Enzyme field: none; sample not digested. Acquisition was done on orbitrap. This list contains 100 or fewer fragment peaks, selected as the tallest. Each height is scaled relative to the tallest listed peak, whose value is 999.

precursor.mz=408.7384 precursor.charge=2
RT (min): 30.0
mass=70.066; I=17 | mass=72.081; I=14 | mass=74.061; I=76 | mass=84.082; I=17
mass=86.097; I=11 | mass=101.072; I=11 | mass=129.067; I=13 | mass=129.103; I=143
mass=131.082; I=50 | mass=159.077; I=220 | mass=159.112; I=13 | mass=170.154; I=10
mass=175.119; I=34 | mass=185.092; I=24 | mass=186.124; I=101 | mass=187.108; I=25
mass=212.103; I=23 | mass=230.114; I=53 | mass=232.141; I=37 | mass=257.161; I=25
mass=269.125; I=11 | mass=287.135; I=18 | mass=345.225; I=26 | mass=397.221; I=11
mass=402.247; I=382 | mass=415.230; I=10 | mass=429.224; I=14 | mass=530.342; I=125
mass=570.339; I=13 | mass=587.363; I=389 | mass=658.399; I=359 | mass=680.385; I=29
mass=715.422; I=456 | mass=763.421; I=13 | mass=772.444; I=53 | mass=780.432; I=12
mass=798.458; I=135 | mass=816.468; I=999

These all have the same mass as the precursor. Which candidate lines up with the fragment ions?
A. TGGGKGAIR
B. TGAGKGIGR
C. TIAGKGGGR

Candidate B. Per candidate, the matched b and y ions number 4 for A, 12 for B and 3 for C.

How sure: very strong
Annotation: y1 at 175.119, y2 at 232.141, y3 at 345.225, y4 at 402.247, y5 at 530.342, y6 at 587.363, y7 at 658.399, y8 at 715.422, b2 at 159.077, b3 at 230.114, b4 at 287.135, b5 at 415.230, y5-NH3(2+) at 257.161, y6-NH3 at 570.339, b3-H2O at 212.103, b4-H2O at 269.125, b5-H2O at 397.221, a1 at 74.061, a2 at 131.082, parent at 816.468, internal GA-CO at 101.072, internal GA at 129.067, internal GK at 186.124, Imm-K-NH3 at 84.082, Imm-L/I at 86.097